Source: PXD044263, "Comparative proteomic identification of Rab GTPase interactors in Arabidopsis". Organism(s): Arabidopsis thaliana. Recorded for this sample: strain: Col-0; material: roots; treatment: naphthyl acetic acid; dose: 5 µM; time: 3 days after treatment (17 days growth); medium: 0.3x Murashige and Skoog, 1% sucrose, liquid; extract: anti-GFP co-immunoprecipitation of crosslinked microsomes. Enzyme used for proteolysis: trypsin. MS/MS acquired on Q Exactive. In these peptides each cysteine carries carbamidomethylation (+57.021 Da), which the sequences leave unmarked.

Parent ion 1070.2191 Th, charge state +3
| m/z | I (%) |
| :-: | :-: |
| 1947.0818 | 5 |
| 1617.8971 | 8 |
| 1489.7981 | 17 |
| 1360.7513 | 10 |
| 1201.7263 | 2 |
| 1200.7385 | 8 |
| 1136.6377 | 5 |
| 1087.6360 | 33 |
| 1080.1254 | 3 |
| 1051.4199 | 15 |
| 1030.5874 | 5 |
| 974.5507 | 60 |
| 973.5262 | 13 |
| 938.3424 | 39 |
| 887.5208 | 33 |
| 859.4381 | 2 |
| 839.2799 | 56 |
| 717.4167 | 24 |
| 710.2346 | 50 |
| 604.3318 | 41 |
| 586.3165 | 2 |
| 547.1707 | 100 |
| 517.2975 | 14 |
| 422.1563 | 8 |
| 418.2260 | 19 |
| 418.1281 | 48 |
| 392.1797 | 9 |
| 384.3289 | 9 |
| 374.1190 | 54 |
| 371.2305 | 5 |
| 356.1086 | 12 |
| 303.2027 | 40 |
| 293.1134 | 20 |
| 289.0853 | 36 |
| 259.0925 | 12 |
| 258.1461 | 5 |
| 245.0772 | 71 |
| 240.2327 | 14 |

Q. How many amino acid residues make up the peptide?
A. Residue count: 29.

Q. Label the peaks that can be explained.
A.
- 303.2027: y3
- 418.2260: y4
- 517.2975: y5
- 604.3318: y6
- 717.4167: y7
- 887.5208: y9
- 974.5507: y10
- 1087.6360: y11
- 1360.7513: y13
- 1489.7981: y14
- 1617.8971: y15
- 973.5262: y19^2
- 289.0853: b2
- 418.1281: b3
- 547.1707: b4
- 710.2346: b5
- 839.2799: b6
- 938.3424: b7
- 1051.4199: b8
- 586.3165: y6-H2O
- 245.0772: internal DE
- 258.1461: internal KE
- 259.0925: internal EE
- 293.1134: internal EY
- 356.1086: internal DEE-H2O
- 371.2305: internal LKE
- 374.1190: internal DEE
- 392.1797: internal YEV
- 422.1563: internal EEY

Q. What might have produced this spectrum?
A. (ac)-MDEEYEVIVLGTGLKECILSGLLSVDGVK, probability 99%

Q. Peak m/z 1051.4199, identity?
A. The annotation at m/z 1051.4199 is b8, which stands for the first 8 residues (MDEEYEVI), charge 1+.

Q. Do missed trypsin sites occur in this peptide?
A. 1, located after K15.

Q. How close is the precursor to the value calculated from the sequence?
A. Error in ppm: +1.9 (calculated m/z 1070.2171).